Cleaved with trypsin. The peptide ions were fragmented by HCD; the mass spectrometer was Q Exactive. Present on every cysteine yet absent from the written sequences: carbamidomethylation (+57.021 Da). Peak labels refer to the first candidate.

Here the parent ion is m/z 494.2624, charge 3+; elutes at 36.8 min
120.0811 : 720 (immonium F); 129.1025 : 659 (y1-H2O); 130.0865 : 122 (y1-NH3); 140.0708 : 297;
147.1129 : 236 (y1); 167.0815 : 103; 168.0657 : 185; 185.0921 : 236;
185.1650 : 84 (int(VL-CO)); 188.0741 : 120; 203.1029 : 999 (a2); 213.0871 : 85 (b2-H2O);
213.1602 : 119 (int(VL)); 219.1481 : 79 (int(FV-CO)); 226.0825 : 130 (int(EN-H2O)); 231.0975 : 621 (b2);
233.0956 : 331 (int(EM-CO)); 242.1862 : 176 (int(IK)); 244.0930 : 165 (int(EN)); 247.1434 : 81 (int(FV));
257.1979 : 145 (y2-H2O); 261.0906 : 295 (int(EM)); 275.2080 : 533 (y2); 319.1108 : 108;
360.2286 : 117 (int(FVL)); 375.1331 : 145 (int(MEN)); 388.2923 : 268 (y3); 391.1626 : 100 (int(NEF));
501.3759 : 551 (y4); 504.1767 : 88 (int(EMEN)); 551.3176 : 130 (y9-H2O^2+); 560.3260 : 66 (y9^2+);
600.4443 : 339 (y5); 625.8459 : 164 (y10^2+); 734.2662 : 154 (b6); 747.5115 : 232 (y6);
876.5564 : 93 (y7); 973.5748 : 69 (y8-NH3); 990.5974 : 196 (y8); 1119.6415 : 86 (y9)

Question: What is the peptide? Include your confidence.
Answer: {"TEMENEFVLIKK": "99%"}

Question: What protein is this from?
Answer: Keratin, type II cytoskeletal 8 (KRT8, P05787), residues 187 to 198.

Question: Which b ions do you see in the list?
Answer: b2 and b6.

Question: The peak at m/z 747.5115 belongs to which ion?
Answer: The ion observed at m/z 747.5115 is y6. It represents the last 6 residues (FVLIKK), charge 1+.

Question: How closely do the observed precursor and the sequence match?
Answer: A theoretical m/z of 494.2620 puts the error at +0.7 ppm.